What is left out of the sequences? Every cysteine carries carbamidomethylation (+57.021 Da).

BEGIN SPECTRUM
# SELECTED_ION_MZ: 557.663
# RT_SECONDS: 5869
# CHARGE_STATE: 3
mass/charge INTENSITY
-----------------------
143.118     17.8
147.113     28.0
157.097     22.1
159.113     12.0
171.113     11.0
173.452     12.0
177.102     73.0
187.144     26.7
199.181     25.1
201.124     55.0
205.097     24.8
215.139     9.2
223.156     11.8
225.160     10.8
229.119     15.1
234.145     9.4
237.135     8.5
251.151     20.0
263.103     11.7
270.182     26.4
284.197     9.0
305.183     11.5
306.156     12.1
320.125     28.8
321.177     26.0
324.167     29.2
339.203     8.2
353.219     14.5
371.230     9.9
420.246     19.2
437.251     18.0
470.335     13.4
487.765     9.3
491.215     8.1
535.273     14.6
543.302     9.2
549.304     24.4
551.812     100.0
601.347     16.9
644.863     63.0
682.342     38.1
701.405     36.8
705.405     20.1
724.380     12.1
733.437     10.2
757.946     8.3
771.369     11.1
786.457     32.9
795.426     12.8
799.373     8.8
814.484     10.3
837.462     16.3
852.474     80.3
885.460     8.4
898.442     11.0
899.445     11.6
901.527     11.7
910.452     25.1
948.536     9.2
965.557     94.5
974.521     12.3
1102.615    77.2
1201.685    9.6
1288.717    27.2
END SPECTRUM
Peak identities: y1 = 147.113; y3 = 305.183; y5 = 549.304; y6 = 705.405; y7 = 852.474; y8 = 965.557; y9 = 1102.615; y9^2 = 551.812; y10 = 1201.685; y10^2 = 601.347; y11 = 1288.717; y11^2 = 644.863; y12^2 = 701.405; y13^2 = 757.946; y14^2 = 786.457; b2 = 157.097; b3 = 270.182; y2-17 = 201.124; y8-17 = 948.536; y9-17^2 = 543.302; internal-GL-28 = 143.118; internal-GL = 171.113; internal-HL-28 = 223.156; internal-VH = 237.135; internal-HL = 251.151; internal-GLI = 284.197; internal-SVH-18 = 306.156; internal-SVH = 324.167; internal-GLIS = 371.230; internal-ISVH = 437.251
Proposed sequence: VGLISVHLFRPFSAK (99%)
PTMs: none
Matched intensity: 61%
Bonds covered: 12 of 14

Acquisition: The specimen is from Fusobacterium nucleatum subsp. nucleatum ATCC 23726. The sample: strain: ATCC 23726; material: cells; genome: NZ_CP028109.1. Protein digestion was performed with trypsin. Instrument = Orbitrap Fusion; fragmentation = HCD.